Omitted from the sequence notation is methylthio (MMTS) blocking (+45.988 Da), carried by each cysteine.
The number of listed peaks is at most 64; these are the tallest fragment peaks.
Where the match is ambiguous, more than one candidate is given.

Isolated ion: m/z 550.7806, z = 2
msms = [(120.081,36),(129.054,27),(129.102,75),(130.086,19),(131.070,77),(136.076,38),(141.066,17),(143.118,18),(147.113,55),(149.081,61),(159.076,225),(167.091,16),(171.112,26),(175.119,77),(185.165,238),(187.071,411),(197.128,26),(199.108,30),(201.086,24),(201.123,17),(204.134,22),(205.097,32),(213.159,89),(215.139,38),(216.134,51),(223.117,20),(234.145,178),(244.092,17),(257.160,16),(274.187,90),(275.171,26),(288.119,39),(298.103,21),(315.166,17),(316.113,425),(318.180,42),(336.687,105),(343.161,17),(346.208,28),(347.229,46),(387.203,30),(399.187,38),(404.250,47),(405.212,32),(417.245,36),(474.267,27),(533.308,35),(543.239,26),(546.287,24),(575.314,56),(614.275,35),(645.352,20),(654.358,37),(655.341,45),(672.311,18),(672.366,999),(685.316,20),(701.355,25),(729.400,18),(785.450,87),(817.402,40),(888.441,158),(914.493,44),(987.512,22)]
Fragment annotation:
y1: 175.119
y2: 274.187
y4: 474.267
y5: 575.314
y6: 672.366
y6^2: 336.687
y7: 785.450
y8: 914.493
b2: 187.071
b3: 316.113
y2-NH3: 257.160
y6-H2O: 654.358
y6-NH3: 655.341
b3-H2O: 298.103
a2: 159.076
a3: 288.119
int PT-CO: 171.112
int PT: 199.108
int AE: 201.086
int PTAE: 399.187
First choice: DAEIPTAEVR (confidence 99%)
Mods: none | Formula: C46H77N13O18 | Monoisotopic mass: 1099.5510 Da | Matched intensity: 59% | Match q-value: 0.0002 | Precursor neutral mass: 1099.547 Da | Stretches of unproven order: D1-A2, A7-E8

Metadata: The material is from Marchantia polymorpha. The protease used was trypsin. The spectra come from Orbitrap Exploris 480, and fragmentation was by HCD.